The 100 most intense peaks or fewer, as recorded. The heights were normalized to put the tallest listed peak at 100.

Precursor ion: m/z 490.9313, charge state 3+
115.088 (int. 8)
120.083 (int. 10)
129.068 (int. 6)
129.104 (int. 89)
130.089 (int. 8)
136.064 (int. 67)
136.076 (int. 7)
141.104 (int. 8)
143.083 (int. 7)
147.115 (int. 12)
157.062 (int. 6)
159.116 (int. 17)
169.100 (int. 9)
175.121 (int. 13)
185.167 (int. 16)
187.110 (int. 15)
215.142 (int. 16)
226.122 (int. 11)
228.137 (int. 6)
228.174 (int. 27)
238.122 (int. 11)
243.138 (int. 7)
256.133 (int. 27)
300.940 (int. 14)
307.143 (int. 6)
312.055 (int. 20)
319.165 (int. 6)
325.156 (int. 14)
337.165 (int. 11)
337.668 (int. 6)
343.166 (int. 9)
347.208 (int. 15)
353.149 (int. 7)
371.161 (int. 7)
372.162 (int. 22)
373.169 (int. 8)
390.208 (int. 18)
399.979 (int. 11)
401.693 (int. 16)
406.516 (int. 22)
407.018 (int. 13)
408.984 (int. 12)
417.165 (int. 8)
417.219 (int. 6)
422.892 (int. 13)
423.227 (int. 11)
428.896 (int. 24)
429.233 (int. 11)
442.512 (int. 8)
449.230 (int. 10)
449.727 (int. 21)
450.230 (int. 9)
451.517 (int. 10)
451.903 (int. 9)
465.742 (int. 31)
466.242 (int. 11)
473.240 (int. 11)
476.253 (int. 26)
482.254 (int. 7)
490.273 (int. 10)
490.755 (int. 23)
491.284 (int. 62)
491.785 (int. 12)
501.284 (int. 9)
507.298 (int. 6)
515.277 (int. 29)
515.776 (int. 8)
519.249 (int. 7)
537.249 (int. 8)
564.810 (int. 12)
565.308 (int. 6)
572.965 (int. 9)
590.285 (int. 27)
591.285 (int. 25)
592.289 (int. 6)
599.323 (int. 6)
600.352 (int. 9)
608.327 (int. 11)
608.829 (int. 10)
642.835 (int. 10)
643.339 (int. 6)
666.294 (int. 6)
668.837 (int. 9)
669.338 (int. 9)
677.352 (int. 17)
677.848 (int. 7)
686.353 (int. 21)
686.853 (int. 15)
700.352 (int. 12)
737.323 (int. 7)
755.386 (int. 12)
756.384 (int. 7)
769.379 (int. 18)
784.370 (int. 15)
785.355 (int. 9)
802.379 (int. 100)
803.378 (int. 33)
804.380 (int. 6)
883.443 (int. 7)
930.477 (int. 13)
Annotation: a2 = 159.116 | b2-H2O = 169.100 | y1 = 175.121 | b2 = 187.110 | b3-H2O = 256.133 | b4-H2O = 343.166 | y3 = 347.208 | y12³⁺ = 428.896 | y12³⁺ 13C = 429.233 | y4 = 476.253 | y11²⁺ = 599.323 | y12²⁺ = 642.835 | y12²⁺ 13C = 643.339 | y13-H2O²⁺ = 677.352 | y13-H2O²⁺ 13C = 677.848 | y13²⁺ = 686.353 | y13²⁺ 13C = 686.853 | y7 = 784.370
Candidates, best first:
#1 VSSSVVKPN[-17.0265]NEATR - very weak, 35%
#2 VSSSVVKPNN[-17.0265]EATR - very weak, 35%

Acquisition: Sample details: material: bacterial cells; medium: meat simulation medium; time: exponential growth phase. Enzymatic digestion was performed using trypsin. Note that the data were acquired on Q Exactive HF-X with HCD fragmentation.